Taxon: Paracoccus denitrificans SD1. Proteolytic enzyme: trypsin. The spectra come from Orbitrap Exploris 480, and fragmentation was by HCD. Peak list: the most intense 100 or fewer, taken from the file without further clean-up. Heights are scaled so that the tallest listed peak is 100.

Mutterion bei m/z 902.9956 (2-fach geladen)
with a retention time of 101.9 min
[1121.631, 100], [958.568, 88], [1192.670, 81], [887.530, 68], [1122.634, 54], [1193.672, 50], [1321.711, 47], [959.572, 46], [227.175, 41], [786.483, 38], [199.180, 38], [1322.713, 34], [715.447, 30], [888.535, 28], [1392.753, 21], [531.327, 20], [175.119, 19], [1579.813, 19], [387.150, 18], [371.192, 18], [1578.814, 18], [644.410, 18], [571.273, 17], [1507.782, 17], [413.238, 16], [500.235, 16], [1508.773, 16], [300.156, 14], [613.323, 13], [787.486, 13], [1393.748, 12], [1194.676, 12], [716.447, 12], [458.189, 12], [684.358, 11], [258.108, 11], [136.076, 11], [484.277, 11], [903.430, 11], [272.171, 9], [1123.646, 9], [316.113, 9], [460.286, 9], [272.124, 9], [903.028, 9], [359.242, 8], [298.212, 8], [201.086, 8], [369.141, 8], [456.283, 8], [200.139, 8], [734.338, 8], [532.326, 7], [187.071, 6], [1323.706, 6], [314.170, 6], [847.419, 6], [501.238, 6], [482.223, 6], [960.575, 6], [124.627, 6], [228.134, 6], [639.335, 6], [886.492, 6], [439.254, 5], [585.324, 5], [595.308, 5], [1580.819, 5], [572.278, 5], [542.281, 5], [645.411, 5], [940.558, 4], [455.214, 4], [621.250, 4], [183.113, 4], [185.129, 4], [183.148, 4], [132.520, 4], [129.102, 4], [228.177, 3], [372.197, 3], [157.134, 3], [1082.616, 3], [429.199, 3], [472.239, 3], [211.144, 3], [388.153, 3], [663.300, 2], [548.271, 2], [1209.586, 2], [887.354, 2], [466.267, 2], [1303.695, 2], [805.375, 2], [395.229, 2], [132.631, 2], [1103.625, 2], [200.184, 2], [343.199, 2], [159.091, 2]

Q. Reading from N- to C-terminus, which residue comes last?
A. R, that is, arginine.

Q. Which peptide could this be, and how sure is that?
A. LLADAEAYATAAIATAIR
Est. probability: 99%

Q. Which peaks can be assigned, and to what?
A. 136.076 immonium Y, 157.134 internal LA-CO, 175.119 y1, 185.129 internal LA, 187.071 internal AD, 199.180 a2, 200.184 a2 13C, 201.086 internal AE, 227.175 b2, 228.177 b2 13C, 258.108 internal ADA, 272.124 internal AEA, 298.212 b3, 300.156 internal LAD, 316.113 internal DAE, 359.242 y3, 371.192 internal LADA, 372.197 internal LADA 13C, 387.150 internal ADAE, 388.153 internal ADAE 13C, 395.229 b4-H2O, 413.238 b4, 456.283 a5, 460.286 y4, 466.267 b5-H2O, 484.277 b5, 531.327 y5, 532.326 y5 13C, 585.324 a6, 595.308 b6-H2O, 613.323 b6, 644.410 y6, 645.411 y6 13C, 684.358 b7, 715.447 y7, 716.447 y7 13C, 786.483 y8, 787.486 y8 13C, 847.419 b8, 887.530 y9, 888.535 y9 13C, 940.558 y10-H2O, 958.568 y10, 959.572 y10 13C, 960.575 y10 13C2, 1103.625 y11-H2O, 1121.631 y11, 1122.634 y11 13C, 1123.646 y11 13C2, 1192.670 y12, 1193.672 y12 13C, 1194.676 y12 13C2, 1303.695 y13-H2O, 1321.711 y13, 1322.713 y13 13C, 1323.706 y13 13C2, 1392.753 y14, 1393.748 y14 13C, 1507.782 y15, 1508.773 y15 13C, 1578.814 y16, 1579.813 y16 13C, 1580.819 y16 13C2